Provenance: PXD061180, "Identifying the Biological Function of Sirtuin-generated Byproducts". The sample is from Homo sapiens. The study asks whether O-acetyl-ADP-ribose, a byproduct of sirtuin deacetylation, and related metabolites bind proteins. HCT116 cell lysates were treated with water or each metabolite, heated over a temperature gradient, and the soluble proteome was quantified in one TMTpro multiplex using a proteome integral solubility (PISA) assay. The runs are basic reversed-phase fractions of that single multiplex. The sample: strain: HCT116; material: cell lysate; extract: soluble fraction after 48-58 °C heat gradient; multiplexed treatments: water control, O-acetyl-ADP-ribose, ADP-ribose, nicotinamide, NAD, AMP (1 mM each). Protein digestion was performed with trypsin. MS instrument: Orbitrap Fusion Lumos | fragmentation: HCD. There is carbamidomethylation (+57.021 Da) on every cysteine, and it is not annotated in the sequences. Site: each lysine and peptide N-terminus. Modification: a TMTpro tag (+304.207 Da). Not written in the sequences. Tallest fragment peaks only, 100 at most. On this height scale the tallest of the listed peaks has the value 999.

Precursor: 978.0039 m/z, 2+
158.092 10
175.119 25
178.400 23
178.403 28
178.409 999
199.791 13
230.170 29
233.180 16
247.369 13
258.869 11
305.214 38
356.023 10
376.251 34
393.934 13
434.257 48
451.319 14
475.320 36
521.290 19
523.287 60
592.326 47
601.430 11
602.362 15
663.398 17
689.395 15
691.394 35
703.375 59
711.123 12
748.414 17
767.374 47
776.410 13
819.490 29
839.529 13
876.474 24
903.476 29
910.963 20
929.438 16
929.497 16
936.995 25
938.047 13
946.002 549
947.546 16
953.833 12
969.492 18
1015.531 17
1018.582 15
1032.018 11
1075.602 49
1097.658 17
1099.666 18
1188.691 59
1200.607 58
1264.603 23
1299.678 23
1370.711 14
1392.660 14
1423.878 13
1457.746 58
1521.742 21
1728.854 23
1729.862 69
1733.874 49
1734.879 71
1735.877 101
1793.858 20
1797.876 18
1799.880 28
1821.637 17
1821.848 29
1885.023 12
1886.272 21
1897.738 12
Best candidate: ESAVGQM(ox)GWSGGLSLR [high, 90%]
PTMs: oxidation on M7
Calculated monoisotopic mass: 1953.9903 Da
Share of listed intensity explained: 33%
Bond coverage: 9 of 15
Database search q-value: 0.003
Protein match: 182 kDa tankyrase-1-binding protein (TNKS1BP1, Q9C0C2)
Organism: Homo sapiens
Neutral mass: 1953.993 Da
Order not shown by the fragments: M7-W9, G11-L15
Peak assignments:
| m/z | ion |
|---|---|
| 158.092 | y1-NH3 |
| 175.119 | y1 |
| 305.214 | intact tag |
| 434.257 | b1 |
| 521.290 | b2 |
| 592.326 | b3 |
| 602.362 | y6 |
| 663.398 | a4 |
| 689.395 | y7 |
| 691.394 | b4 |
| 748.414 | b5 |
| 876.474 | b6 |
| 946.002 | prec-CH4SO²⁺ |
| 969.492 | prec-NH3²⁺ |
| 1015.531 | y10-CH4SO |
| 1200.607 | y12-CH4SO |
| 1264.603 | y12 |
| 1299.678 | y13-CH4SO |
| 1370.711 | y14-CH4SO |
| 1392.660 | b11-H2O |
| 1457.746 | y15-CH4SO |
| 1521.742 | y15 |